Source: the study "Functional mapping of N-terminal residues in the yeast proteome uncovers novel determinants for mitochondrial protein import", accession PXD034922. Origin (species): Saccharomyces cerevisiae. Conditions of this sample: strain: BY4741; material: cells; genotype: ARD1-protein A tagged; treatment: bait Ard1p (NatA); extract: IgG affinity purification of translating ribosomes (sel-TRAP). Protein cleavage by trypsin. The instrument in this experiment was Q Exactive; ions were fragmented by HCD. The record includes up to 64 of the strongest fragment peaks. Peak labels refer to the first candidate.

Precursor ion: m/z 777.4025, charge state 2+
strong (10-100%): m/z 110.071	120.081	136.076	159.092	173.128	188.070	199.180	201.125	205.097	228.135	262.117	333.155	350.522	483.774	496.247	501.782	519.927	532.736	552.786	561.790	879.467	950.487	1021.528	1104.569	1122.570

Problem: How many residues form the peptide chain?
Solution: Residue count: 15.

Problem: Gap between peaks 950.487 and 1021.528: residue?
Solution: With a residue mass of 71.037, alanine (A) matches the gap of 71.041.

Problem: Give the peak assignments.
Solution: y1 +W at 205.097 | y2 +G at 262.117 | y3 +A at 333.155 | b8 at 879.467 | b9 +A at 950.487 | b10 +A at 1021.528 | b11 +T at 1122.570 | b11^2 at 561.790 | b11-H2O at 1104.569 | b11-H2O^2 at 552.786 | a2 at 199.180 | int. TV-CO at 173.128 | int. TV at 201.125 | int. VAG at 228.135 | immonium H at 110.071 | immonium W at 159.092

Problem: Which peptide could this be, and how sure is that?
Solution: IITHEGLDAATVAGW (firm, 99%)

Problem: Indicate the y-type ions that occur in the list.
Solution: y1, y2 and y3.